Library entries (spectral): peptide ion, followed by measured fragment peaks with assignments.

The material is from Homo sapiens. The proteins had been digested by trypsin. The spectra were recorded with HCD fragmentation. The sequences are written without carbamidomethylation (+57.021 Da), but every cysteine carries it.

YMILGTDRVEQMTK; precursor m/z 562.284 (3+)
119.050 3
129.102 10 y1-18
130.086 7 y1-17
136.076 38 Imm-Y
147.044 2
147.113 11 y1
164.070 5
174.091 9
199.180 12 int(IL-28)
212.139 1
217.137 5 int(MI-28)
219.113 100
227.175 4 int(IL)
230.150 5 y2-18
245.133 2 int(MI)
247.107 1
248.161 12 y2
267.116 57 a2
295.111 34 b2
379.201 6 y3
408.196 6 b3
446.240 3 y7^2
489.250 2 y4-18
490.234 3 y4-17
507.259 3 y4
554.278 1 y9^2
573.786 1 y10-18^2
574.279 3 y10-17^2
582.788 24 y10^2
630.327 4 y11-18^2
631.310 2
636.306 2 y5
639.330 38 y11^2
656.375 3
658.315 4
686.868 5 y12-18^2
695.871 49 y12^2
735.371 1 y6
759.343 1
761.394 8 y13^2
771.400 4
772.393 1
786.378 6
884.482 4
891.463 3
899.457 6
917.417 3
974.449 2
1002.509 1
1012.540 6
1030.501 5
1103.540 1
1113.532 2
1115.584 4
1131.547 1
1143.575 6
1147.545 1 y10-17
1164.562 9 y10
1200.620 1
1226.616 1
1244.637 1
1247.600 1
1274.620 1
1277.646 2 y11
Confidence: firm

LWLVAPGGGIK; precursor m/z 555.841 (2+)
113.109 2
120.083 5
129.104 2 y1-18
130.067 7
132.082 10
141.104 62
147.115 5 y1
159.093 14 Imm-W
185.094 6
185.167 6 int(LV-28)
187.089 26
187.147 2
199.183 7
212.105 2 int(PGG)
213.090 2
213.162 5 int(LV)
215.141 6
227.157 2
255.152 8
269.128 7 int(PGGG)
272.179 61 a2
272.208 2
284.199 2 int(LVA)
296.201 5
300.174 93 b2
317.222 4 y3
327.133 5
354.219 11
371.212 2
374.175 2
374.245 3 y4
382.212 10 int(PGGGI)
400.224 2
413.258 19 b3
425.253 5
431.267 5 y5
442.284 2
450.290 2
453.249 5
493.259 2
510.307 3
520.282 9
521.286 11
528.320 95 y6
552.323 7
581.347 3
599.357 71 y7
640.334 4
668.356 6
669.360 8
698.427 63 y8
755.355 5
768.285 2
782.445 2
783.310 5
811.512 100 y9
867.367 2
884.400 11
893.443 2
895.489 2
896.490 3
898.333 10
997.606 2
999.387 5
Confidence: firm

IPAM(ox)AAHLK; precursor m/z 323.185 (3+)
110.072 33 Imm-H
116.072 7
120.081 48
128.064 5
128.071 55
129.103 48 y1-18
130.087 16 y1-17
133.086 32
138.055 14
141.103 80
145.051 6
147.114 55 y1
155.082 7
169.085 7
169.098 56
172.098 18
175.120 37
183.150 7 a2
190.098 15
194.116 8
202.109 14
213.993 13
216.125 8
219.080 11
230.013 14
251.149 27
260.199 38 y2
264.158 52
264.981 86
276.135 11
277.192 42
280.139 16 int(AAH)
284.139 21
285.491 86 y8^3
298.137 12
300.000 71
300.064 19
305.039 10
305.149 8
305.993 9
306.992 66
307.023 9
316.134 10 int(PAM(ox))
347.208 16 y7-64^2
363.686 10
379.208 11 y7^2
393.222 9
395.735 37 y8-64^2
397.257 17 y3
406.383 9
427.732 100 y8^2
458.212 10 int(PAM(ox)AA)
468.292 15 y4
507.520 10
531.268 15
539.332 68 y5
551.330 10
595.267 36 int(PAM(ox)AAH)
622.371 57 y6-64
680.372 11
686.370 47 y6
693.408 58 y7-64
757.405 53 y7
Confidence: firm